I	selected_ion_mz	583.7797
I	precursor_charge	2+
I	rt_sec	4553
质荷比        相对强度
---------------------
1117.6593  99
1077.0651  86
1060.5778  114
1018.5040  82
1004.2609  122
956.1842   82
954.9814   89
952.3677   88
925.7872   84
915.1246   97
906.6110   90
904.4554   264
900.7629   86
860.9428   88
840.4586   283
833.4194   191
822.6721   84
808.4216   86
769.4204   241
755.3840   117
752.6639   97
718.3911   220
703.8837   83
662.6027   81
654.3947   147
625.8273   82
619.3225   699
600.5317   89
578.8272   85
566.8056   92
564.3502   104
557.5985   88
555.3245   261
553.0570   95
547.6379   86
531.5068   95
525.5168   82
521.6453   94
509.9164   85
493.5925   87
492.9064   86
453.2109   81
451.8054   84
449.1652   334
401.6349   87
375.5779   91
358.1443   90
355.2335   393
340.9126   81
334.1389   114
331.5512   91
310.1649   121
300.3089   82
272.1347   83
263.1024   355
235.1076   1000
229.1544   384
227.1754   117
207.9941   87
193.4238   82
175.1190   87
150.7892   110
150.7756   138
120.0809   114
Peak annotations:
ion	m/z
imm(F)	120.0809
y1	175.1190
a2	235.1076
b2	263.1024
y5²⁺	310.1649
b3	334.1389
b4	449.1652
y5-CH4SO	555.3245
y5	619.3225
y6-CH4SO	654.3947
y6	718.3911
y7-CH4SO	769.4204
y7	833.4194
y8-CH4SO	840.4586
y8	904.4554
Best candidate: DFADVPM[+15.9949]LSR
Chance of being right: 99%
Modifications: oxidation on M7 | Chemical formula: C50H79N13O17S | Intensity explained: 47% | Cleavages seen: 5 of 9 | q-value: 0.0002 | Residues the ladder does not order: D1-F2, P6-S9

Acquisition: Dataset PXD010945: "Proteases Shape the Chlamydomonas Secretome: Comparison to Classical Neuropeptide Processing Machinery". Species sampled: Chlamydomonas reinhardtii. Soluble secretome of mating Chlamydomonas reinhardtii gametes (plus and minus mixed) was analysed to find proteases and cleaved extracellular matrix proteins such as pherophorins. Proteins were fractionated by SDS-PAGE gel slices and identified by LC-MS/MS. Runs are replicate secretome preparations without a comparison between conditions. The sample: material: soluble secretome of mating gametes; extract: SDS-PAGE gel slice, tryptic digest. Digestion protease: trypsin. Data were collected on Orbitrap Fusion.